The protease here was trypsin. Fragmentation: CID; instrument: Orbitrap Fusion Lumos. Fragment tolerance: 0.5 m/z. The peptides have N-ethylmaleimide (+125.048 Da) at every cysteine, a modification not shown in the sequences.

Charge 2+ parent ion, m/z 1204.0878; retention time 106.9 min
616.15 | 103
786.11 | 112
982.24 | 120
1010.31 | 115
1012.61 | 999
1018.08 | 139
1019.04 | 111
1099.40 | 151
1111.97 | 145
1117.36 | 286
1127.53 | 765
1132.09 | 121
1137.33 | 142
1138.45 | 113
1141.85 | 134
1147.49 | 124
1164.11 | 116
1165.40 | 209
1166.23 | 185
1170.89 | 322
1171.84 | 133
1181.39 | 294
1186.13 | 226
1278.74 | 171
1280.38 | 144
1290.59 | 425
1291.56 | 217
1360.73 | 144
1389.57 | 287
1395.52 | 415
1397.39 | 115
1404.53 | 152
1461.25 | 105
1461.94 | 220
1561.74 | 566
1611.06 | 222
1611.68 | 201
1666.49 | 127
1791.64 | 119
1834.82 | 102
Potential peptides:
1) VVTASDSN(deam)GWVYDPEGIDVAALK (0.85)
Modifications: deamidation on N8
Theoretical neutral mass: 2406.1591 Da
Mass error: +0.8 ppm
Matched intensity: 45%
Cleavages seen: 6 of 22
Residues the ladder does not order: V1-D6, S7-W10, P14-I17, D18-K23
What each peak is:
616.15	y6
1012.61	y10
1099.40	b11-H2O
1117.36	b11
1127.53	y11
1280.38	b12
1290.59	y12
1291.56	y12 M+1
1389.57	y13
1395.52	b13
1791.64	b17
1834.82	y17